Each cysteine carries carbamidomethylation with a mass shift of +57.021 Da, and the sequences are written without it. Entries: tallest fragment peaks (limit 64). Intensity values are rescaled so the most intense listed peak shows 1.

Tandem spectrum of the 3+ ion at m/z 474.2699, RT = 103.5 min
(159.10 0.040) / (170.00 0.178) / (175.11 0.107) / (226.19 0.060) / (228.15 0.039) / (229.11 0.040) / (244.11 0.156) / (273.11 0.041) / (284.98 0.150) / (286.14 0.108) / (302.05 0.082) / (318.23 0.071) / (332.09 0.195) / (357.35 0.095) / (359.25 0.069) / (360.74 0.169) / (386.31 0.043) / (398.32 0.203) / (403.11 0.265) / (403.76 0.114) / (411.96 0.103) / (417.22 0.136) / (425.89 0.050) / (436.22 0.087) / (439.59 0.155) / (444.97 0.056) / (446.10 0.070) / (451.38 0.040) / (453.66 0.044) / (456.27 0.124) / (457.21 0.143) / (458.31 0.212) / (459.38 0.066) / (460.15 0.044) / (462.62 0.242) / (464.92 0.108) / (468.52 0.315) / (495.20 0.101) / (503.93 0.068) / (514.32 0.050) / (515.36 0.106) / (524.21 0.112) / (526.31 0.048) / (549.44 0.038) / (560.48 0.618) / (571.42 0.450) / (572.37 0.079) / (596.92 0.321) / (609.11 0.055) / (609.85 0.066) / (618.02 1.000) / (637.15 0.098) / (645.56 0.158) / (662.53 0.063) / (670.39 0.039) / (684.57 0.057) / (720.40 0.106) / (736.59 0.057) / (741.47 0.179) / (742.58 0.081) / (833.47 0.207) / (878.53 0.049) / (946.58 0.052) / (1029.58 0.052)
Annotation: 226.19 is y2-H2O | 244.11 is y2 | 302.05 is b2 | 357.35 is y3 | 425.89 is b7²⁺ | 439.59 is y8²⁺ | 458.31 is y4 | 459.38 is y4 isotope | 468.52 is precursor-H2O³⁺ | 503.93 is y9²⁺ | 515.36 is a4 | 526.31 is b4-NH3 | 560.48 is y10²⁺ | 571.42 is y5 | 572.37 is y5 isotope | 618.02 is y11²⁺ | 684.57 is y6 | 741.47 is y7 | 742.58 is y7 isotope | 878.53 is y8
Best candidate: WDLQHGIITIPK (confidence 99%)
Chemical formula: C67H105N17O17 | Bonds covered: 10 of 11 | Protein's organism: Bacillus subtilis | Neutral mass: 1419.788 Da | Stretches of unproven order: P11-K12

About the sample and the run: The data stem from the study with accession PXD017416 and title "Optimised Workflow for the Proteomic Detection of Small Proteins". The sample analysed here came from Bacillus subtilis subsp. subtilis str. 168. Experimental condition: strain: 168 trp+; material: cells; extract: trypsin digest; method: LTQ Orbitrap Elite, CID. The digestion used trypsin. Fragmentation: CID. Fragment masses are of low resolution, good to about 0.5 m/z.